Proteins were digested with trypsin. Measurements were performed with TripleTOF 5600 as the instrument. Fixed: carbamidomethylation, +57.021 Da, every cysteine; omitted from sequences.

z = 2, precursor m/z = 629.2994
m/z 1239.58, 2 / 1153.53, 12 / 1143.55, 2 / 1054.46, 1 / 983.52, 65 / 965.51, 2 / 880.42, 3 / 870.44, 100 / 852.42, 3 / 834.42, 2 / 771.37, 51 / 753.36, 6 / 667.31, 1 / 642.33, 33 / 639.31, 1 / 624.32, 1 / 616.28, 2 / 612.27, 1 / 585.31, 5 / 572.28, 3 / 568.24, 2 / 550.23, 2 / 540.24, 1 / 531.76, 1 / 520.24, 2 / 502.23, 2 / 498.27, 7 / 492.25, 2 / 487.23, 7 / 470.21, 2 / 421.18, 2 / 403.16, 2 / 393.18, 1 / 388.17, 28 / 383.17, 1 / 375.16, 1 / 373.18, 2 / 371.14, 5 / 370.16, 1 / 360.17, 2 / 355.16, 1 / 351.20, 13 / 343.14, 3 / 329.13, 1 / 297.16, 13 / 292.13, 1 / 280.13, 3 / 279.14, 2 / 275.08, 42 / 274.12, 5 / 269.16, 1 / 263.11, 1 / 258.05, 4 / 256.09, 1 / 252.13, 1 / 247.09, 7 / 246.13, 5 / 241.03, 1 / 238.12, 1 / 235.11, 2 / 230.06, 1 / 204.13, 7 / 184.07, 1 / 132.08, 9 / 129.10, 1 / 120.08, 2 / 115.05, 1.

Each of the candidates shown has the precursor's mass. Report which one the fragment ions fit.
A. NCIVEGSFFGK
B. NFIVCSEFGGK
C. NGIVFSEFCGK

The answer is A, NCIVEGSFFGK.

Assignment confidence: 0.99
Peak assignments: [(120.08, "imm. F"), (129.10, "y1-H2O+"), (204.13, "y2+"), (235.11, "internal SF"), (246.13, "internal CI-CO"), (247.09, "a2+"), (258.05, "b2-NH3+"), (274.12, "internal CI"), (275.08, "b2+"), (292.13, "internal GSF"), (351.20, "y3+"), (360.17, "a3+"), (370.16, "b3-H2O+"), (371.14, "b3-NH3+"), (388.17, "b3+"), (470.21, "b4-NH3+"), (487.23, "b4+"), (498.27, "y4+"), (572.28, "y10++"), (585.31, "y5+"), (616.28, "b5+"), (624.32, "y6-H2O+"), (642.33, "y6+"), (753.36, "y7-H2O+"), (771.37, "y7+"), (852.42, "y8-H2O+"), (870.44, "y8+"), (965.51, "y9-H2O+"), (983.52, "y9+"), (1054.46, "b9+"), (1143.55, "y10+")]